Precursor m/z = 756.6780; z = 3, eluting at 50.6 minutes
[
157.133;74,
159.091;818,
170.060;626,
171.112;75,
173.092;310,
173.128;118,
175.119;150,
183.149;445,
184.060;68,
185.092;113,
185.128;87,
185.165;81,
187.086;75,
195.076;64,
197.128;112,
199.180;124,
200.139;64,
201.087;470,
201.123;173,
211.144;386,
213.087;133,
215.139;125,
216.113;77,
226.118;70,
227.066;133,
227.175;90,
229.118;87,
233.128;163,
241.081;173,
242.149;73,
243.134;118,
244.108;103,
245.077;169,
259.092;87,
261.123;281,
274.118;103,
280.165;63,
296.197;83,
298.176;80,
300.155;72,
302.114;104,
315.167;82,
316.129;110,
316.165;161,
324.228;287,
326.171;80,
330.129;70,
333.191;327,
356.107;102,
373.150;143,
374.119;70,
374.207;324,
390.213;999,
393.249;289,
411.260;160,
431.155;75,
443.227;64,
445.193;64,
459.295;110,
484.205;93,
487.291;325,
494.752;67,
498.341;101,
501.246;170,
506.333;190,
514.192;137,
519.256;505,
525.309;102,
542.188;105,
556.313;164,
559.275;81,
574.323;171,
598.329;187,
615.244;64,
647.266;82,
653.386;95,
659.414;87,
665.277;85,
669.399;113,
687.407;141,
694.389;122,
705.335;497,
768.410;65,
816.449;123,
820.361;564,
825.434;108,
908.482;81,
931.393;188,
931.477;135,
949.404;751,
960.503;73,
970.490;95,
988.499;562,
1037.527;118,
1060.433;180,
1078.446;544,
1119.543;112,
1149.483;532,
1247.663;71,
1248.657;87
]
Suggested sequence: YPIISIEDGMAEEDWEGWK
Estimated confidence: 98%
Mods: none
Calculated mass: 2267.0093 Da
Precursor mass error: +1.3 ppm
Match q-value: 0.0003
Neutral mass: 2267.012 Da
Order not fixed by the main ion series: Y1-P2, W18-K19
Peak identities:
159.091,W immonium
173.092,int. AE-CO
173.128,int. IS-CO
183.149,int. PI-CO
199.180,int. II-CO
201.087,int. AE
201.123,int. IS
211.144,int. PI
215.139,int. IE-CO
216.113,int. GW-CO
227.066,int. ED-H2O
227.175,int. II
233.128,a2+
241.081,int. EE-H2O
243.134,int. IE
244.108,int. GW
245.077,int. ED
259.092,int. EE
261.123,b2+
274.118,int. DW-CO
302.114,int. DW
316.129,int. WE
316.165,y2-NH3+
324.228,int. PII
330.129,int. AEE
333.191,y2+
356.107,int. EED-H2O
373.150,int. WEG
374.119,int. EED
374.207,b3+
390.213,y3+
411.260,int. PIIS
431.155,int. EDW
445.193,int. SIED
459.295,a4+
487.291,b4+
501.246,y4-H2O+
519.256,y4+
556.313,b5-H2O+
574.323,b5+
653.386,int. PIISIE
659.414,a6+
669.399,b6-H2O+
687.407,b6+
705.335,y5+
816.449,b7+
820.361,y6+
931.393,y7-H2O+
931.477,b8+
949.404,y7+
960.503,a9+
970.490,b9-H2O+
988.499,b9+
1060.433,y8-H2O+
1078.446,y8+
1119.543,b10+
1149.483,y9+

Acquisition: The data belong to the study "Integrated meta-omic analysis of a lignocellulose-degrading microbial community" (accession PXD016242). Proteolytic enzyme: trypsin. Spectra from Q Exactive, fragmentation method HCD.